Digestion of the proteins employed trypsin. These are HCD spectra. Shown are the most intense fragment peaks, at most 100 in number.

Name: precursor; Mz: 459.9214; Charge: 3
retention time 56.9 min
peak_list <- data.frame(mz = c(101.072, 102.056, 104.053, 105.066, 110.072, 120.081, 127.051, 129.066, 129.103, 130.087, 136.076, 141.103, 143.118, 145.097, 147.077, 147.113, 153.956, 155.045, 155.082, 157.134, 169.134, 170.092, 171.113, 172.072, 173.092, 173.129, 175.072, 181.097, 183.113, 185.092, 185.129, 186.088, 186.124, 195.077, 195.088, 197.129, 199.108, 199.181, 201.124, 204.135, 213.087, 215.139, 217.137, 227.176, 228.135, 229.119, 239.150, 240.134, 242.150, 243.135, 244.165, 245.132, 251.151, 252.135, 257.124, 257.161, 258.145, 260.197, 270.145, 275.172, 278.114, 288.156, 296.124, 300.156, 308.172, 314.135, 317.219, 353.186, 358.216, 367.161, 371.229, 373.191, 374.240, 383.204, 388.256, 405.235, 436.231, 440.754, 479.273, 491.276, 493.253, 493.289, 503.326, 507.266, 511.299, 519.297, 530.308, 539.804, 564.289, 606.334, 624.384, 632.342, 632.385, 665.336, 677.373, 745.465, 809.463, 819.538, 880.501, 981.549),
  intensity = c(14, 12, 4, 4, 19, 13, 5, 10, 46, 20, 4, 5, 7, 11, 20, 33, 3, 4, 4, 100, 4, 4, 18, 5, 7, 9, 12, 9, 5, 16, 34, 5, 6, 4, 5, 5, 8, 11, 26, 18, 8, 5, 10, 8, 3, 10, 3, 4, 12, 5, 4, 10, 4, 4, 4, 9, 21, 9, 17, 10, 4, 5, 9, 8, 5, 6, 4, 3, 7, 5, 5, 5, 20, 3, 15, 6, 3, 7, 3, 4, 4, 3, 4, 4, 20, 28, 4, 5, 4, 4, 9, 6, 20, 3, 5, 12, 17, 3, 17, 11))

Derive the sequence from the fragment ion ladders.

For precursor m/z 459.9214 and charge 3+: neutral mass 1376.742 Da.

y series | from C-terminus | start H2O + H+ (19.018):
y1 147.113: +128.095 = K
y2 204.135: +57.022 = G
y3 317.219: +113.084 = L/I
y4 374.240: +57.021 = G
y5 511.299: +137.059 = H
y6 624.384: +113.085 = L/I
y8 809.463: +185.079 = possibly A + N, or G + Q
y9 880.501: +71.038 = A
y10 981.549: +101.048 = T
Interval from the last y ion to the full peptide (MH+): 396.20 = a stretch that the mass alone does not identify

Series: b; read from: N-terminus; start: a proton (1.007):
b2 185.129: +184.122 = possibly A + L/I
b3 300.156: +115.027 = D

Joining the ladders at b 300.156 and y 981.549: 97.05 = P

Together the steps give <gap 184.122>DPTA<gap 185.079>LHGLGK, with each open stretch written as its mass. Each L may be isoleucine.

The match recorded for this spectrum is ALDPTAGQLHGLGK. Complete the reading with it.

AL weighs 184.121, for the gap of 184.122.
GQ weighs 185.080, for the gap of 185.079.
The peptide's calculated mass is 1376.741 Da.

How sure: very strong
Annotation: 101.072: immonium Q, 110.072: immonium H, 129.103: y1-H2O, 130.087: y1-NH3, 147.113: y1, 157.134: a2, 185.129: b2, 186.124: y2-H2O, 204.135: y2, 228.135: int. GLG, 252.135: int. PTA-H2O, 257.124: int. AGQ, 270.145: int. PTA, 296.124: int. DPT-H2O, 300.156: b3, 308.172: int. LHG, 314.135: int. DPT, 317.219: y3, 374.240: y4, 405.235: y8++, 436.231: int. GQLH, 440.754: y9++, 491.276: y10++, 511.299: y5, 539.804: y11++, 624.384: y6, 809.463: y8, 880.501: y9, 981.549: y10